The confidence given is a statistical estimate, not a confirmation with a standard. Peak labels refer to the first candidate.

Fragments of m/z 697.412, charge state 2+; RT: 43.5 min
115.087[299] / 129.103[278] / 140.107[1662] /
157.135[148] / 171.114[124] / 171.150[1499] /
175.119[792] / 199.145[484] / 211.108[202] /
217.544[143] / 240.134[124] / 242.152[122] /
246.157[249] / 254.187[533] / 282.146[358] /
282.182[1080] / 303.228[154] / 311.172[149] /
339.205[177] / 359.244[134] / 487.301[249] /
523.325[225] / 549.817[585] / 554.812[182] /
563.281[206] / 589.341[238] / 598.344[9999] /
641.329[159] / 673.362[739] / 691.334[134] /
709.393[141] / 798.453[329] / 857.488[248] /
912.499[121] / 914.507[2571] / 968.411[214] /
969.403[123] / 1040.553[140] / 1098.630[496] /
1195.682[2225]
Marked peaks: 175.119 = y(1)+ | 246.157 = y(2)+ | 359.244 = y(3)+ | 487.301 = y(4)+ | 673.362 = y(6)+ | 857.488 = y(7)+ | 914.507 = y(8)+ | 1098.630 = y(9)+ | 549.817 = y(9)++ | 1195.682 = y(10)+ | 598.344 = y(10)++ | 199.145 = b(2)+ | 589.341 = y(10)-H2O++ | 171.150 = a(2)+ | 242.152 = int. K[Propionyl]G | 254.187 = int. PK[Propionyl]-CO | 282.182 = int. PK[Propionyl] | 339.205 = int. PK[Propionyl]G | 523.325 = int. PK[Propionyl]GK[Propionyl] | 709.393 = int. PK[Propionyl]GK[Propionyl]GE
Putative peptide: VVPK[Propionyl]GK[Propionyl]GEQIAR
P(correct): 90%
Other possibilities: n/a
Chemical formula: C62H108N18O18
Monoisotopic mass: 1392.8089 Da
Intensity explained: 81%
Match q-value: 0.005
Measured neutral mass: 1392.809 Da

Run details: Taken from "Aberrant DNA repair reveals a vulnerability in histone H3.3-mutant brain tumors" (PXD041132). This sample is of Homo sapiens origin. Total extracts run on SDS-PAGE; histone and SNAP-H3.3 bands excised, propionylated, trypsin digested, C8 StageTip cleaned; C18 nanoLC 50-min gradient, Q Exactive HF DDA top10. Experimental condition: strain: U2OS; material: cells (histone gel bands from total extract). The protease here was trypsin. The mass spectrometer used was Q Exactive HF, with HCD as the fragmentation method.